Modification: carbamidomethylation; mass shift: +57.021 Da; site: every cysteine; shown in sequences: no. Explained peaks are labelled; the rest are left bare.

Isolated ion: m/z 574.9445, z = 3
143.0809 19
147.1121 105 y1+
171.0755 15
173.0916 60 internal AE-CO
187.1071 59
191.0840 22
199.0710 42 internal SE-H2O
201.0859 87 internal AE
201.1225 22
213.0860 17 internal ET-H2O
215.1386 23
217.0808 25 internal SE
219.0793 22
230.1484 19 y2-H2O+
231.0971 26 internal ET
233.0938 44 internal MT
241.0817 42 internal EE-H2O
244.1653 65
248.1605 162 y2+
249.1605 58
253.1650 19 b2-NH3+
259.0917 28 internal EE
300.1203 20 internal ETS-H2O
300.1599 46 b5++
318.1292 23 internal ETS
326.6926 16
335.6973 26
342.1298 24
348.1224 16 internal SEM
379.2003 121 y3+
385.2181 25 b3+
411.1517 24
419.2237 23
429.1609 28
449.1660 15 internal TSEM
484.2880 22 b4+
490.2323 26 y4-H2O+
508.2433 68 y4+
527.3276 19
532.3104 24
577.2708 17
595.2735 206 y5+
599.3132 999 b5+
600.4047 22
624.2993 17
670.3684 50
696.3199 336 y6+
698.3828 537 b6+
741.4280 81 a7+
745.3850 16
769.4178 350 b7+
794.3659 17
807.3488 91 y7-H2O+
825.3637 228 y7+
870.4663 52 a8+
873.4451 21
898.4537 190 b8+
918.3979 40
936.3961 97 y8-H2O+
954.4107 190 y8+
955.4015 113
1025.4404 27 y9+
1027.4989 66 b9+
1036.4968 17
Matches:
#1 IRDVDVAEETSEMTK (prob. 99%)
PTMs: none | Chemical formula: C70H119N19O29S | Precursor error: -1.5 ppm | Backbone bonds with an ion: 12 of 14 | Protein match: Flagellin (fliC3, Q6H8R4) | Position in protein: 236-250 | Organism: Bdellovibrio bacteriovorus | Precursor neutral mass: 1721.812 Da

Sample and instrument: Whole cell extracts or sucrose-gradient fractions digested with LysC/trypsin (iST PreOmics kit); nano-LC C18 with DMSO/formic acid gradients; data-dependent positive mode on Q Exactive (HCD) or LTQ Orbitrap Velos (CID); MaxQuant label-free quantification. Conditions of this sample: organism: Bdellovibrio bacteriovorus; material: cells; extract: whole cell extract; method: Q Exactive, HCD, 120 min gradient. Enzymatic digestion was performed using trypsin. Precursors were fragmented using HCD.